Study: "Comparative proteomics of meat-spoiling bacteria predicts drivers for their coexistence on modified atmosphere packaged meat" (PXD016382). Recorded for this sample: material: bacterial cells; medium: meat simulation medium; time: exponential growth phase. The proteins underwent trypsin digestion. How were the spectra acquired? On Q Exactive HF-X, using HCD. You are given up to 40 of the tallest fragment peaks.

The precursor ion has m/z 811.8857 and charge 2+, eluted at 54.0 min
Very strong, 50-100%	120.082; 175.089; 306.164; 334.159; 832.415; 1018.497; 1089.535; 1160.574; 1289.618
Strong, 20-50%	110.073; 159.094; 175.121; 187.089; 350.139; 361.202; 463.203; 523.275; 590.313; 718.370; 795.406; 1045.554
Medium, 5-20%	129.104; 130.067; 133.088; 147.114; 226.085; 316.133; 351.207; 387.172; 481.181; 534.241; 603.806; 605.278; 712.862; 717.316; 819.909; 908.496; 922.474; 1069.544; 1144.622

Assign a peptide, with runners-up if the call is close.
FWEAAWNQTQWR 99%

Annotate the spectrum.
334.159 [b_2] | 1018.497 [y_7] | 306.164 [a_2] | 120.082 [immonium F] | 1089.535 [y_8] | 1289.618 [y_10] | 1160.574 [y_9] | 832.415 [y_6] | 463.203 [b_3] | 159.094 [immonium W] | 175.121 [y_1] | 590.313 [y_4] | 718.370 [y_5] | 361.202 [y_2] | 316.133 [int WE] | 534.241 [b_4] | 387.172 [int WEA] | 605.278 [b_5]

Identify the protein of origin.
Aminopyrimidine aminohydrolase (tenA, A0AB35G1P1, Leuconostoc gelidum), residues 208 to 219; it is shared, with other genes numbering 1.

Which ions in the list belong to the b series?
b2, b3, b4 and b5.